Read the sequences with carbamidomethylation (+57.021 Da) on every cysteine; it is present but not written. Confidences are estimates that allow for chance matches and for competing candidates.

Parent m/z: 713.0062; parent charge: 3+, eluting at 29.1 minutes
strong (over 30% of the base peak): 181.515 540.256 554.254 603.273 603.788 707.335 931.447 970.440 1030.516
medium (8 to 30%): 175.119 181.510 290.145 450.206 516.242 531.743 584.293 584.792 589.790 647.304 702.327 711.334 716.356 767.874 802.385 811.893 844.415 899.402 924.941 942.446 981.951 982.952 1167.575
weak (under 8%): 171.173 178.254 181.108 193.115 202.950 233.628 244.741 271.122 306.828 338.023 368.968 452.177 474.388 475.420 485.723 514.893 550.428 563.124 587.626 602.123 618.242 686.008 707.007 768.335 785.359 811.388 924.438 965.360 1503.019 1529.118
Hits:
* MREAPEANAHVSQLSPEDR: very strong, 99%
Modifications: none; Chemical formula: C87H141N29O32S; Share of listed intensity explained: 73%; Cleavages seen: 11 of 18; Precursor neutral mass: 2135.997 Da
Peaks accounted for: 175.12 y1; 290.15 y2; 516.24 y4; 603.27 y5; 716.36 y6; 844.42 y7; 931.45 y8; 1030.52 y9; 1167.58 y10; 584.29 y10(2+); 785.36 b7; 899.40 b8; 450.21 b8(2+); 970.44 b9; 485.72 b9(2+); 554.25 b10(2+); 603.79 b11(2+); 647.30 b12(2+); 711.33 b13(2+); 767.87 b14(2+); 811.39 b15(2+); 924.44 b17(2+); 981.95 b18(2+); 271.12 b2-NH3; 768.34 b7-NH3; 702.33 b13-H2O(2+); 802.39 b15-H2O(2+); 942.45 a9; 707.01 p-H2O(3+); 707.34 p-NH3(3+); 811.89 b15(2+) 13C; 924.94 b17(2+) 13C

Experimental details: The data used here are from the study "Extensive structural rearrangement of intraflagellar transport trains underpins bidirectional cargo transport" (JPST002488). Taxonomy: Chlamydomonas reinhardtii. The enzyme used for digestion was trypsin. Data were collected on Orbitrap Eclipse.